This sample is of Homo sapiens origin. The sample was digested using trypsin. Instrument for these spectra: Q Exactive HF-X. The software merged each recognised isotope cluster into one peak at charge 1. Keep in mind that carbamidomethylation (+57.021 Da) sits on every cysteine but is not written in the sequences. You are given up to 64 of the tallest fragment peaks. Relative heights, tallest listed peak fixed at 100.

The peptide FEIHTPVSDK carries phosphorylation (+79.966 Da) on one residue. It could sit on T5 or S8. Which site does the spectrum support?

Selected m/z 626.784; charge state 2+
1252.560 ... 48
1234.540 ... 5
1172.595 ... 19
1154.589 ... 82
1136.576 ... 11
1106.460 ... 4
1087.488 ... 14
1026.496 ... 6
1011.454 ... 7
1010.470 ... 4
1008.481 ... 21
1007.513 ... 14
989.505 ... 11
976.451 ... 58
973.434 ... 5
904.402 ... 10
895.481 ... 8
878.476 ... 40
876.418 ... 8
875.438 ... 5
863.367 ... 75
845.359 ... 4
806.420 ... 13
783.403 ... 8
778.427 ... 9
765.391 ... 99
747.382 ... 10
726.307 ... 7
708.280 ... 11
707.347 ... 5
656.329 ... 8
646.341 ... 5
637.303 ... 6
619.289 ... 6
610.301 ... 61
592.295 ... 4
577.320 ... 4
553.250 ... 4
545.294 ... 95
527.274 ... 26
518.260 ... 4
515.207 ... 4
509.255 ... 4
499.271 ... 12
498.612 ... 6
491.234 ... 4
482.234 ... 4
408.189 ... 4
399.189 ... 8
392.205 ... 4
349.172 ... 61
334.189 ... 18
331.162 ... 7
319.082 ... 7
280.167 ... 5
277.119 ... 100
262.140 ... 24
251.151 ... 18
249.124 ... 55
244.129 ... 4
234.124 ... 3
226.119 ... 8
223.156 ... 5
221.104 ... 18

The site is T5, that is, FEIHT[Phospho]PVSDK. The signal assigned to y3 at 349.172, y5 at 545.294 and b5 at 708.280 is compatible with T5 and not with S8.

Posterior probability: 99%
Fragment ions:
m/z 262.140: y2 +DK
m/z 349.172: y3 +S
m/z 545.294: y5 +PV
m/z 726.307: y6 +T[Phospho]
m/z 863.367: y7 +H
m/z 976.451: y8 +I
m/z 553.250: y9^2 +E
m/z 277.119: b2 +FE
m/z 708.280: b5 +IHT[Phospho]
m/z 904.402: b7 +PV
m/z 1106.460: b9 +SD
m/z 244.129: y2-18
m/z 331.162: y3-18
m/z 765.391: y7-98
m/z 845.359: y7-18
m/z 878.476: y8-98
m/z 1007.513: y9-98
m/z 1087.488: y9-18
m/z 509.255: b4-18
m/z 610.301: b5-98
m/z 707.347: b6-98
m/z 806.420: b7-98
m/z 1008.481: b9-98
m/z 249.124: a2
m/z 1252.560: parent
m/z 223.156: int IH-28
m/z 251.151: int IH
m/z 319.082: int HT[Phospho]
m/z 399.189: int PVSD